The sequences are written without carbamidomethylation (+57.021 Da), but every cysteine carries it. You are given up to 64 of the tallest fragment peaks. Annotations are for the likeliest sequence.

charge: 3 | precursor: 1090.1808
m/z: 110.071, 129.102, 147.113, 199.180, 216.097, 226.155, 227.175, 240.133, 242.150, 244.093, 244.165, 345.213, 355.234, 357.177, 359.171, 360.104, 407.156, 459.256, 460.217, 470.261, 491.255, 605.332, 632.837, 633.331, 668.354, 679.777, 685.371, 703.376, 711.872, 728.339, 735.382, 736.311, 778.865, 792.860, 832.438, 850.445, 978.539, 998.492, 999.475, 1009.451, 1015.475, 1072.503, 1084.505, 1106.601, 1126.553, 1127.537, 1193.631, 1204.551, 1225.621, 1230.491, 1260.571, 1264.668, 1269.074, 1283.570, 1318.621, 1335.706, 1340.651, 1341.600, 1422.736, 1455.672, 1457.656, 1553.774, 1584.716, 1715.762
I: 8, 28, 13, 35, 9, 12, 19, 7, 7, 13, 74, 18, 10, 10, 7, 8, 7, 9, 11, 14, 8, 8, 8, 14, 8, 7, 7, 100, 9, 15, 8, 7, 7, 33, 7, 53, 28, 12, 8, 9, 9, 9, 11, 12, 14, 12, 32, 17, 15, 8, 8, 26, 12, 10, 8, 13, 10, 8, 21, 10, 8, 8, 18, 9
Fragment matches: 110.071 [imm. H], 129.102 [y1-H2O], 147.113 [y1], 199.180 [a2], 216.097 [int SQ], 226.155 [y2-H2O], 227.175 [b2], 242.150 [int LQ], 244.093 [int QD], 244.165 [y2], 345.213 [y3], 355.234 [b3], 357.177 [int LQD], 359.171 [int PFN], 360.104 [int DDE], 407.156 [int QDY], 459.256 [y4], 460.217 [int PFNT], 470.261 [b4], 632.837 [y11++], 668.354 [y12++], 685.371 [y6-H2O], 703.376 [y6], 711.872 [y13++], 728.339 [b12++], 792.860 [b13++], 832.438 [y7-H2O], 850.445 [y7], 978.539 [y8], 998.492 [b8], 1084.505 [precursor-NH3+++], 1106.601 [y9], 1126.553 [b9], 1193.631 [y10], 1204.551 [y21++], 1225.621 [b10], 1260.571 [y22-NH3++], 1264.668 [y11], 1269.074 [y22++], 1283.570 [b22++], 1335.706 [y12], 1340.651 [b11], 1422.736 [y13], 1455.672 [b12], 1457.656 [y25++], 1553.774 [y14], 1584.716 [b13], 1715.762 [b14]
Likeliest peptide: ILQDYVEHQVDDEMMSAASQKFPFNTPK (0.99)
Modified residues: none
Molecular formula: C144H218N36O47S2
Share of listed intensity explained: 86%
Protein's organism: Mus musculus
Order not shown by the fragments: Y5-V6, P23-F24

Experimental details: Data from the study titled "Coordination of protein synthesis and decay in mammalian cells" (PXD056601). The material is from Mus musculus. For digestion, trypsin was used. The spectra come from Orbitrap Exploris 480, and fragmentation was by HCD.